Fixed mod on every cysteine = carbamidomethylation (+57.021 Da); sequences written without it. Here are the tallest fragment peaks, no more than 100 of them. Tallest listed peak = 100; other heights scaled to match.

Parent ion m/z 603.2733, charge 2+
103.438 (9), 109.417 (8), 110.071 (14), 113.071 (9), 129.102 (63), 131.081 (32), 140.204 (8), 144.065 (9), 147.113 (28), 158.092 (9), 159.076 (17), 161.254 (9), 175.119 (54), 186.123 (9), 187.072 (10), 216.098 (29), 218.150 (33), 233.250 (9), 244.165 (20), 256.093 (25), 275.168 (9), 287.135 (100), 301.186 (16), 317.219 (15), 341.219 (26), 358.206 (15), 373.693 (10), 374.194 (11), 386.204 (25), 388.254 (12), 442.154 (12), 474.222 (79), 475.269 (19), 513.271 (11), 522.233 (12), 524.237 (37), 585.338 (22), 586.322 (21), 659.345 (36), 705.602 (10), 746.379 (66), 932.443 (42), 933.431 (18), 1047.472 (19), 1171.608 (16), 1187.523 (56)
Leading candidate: GTDGESGKP(+15.99)GER (moderate, 70%)
Peak identities:
* 175.119 = y1
* 659.345 = y6
* 746.379 = y7
* 373.693 = y7(2+)
* 932.443 = y9
* 1047.472 = y10
* 524.237 = y10(2+)
* 159.076 = b2
* 158.092 = y1-17
* 287.135 = y2-17
* 256.093 = b3-18
* 442.154 = b5-18
* 131.081 = a2
* 186.123 = internal GK
* 187.072 = internal GE
* 386.204 = internal SGKP(+15.99)

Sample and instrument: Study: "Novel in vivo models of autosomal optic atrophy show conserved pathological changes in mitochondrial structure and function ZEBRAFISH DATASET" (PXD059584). Organism: Danio rerio. The sample: material: larval heads. Digest: trypsin. Data were collected on Q Exactive. Where isotope peaks gave a fragment's charge, it was converted to its singly charged m/z.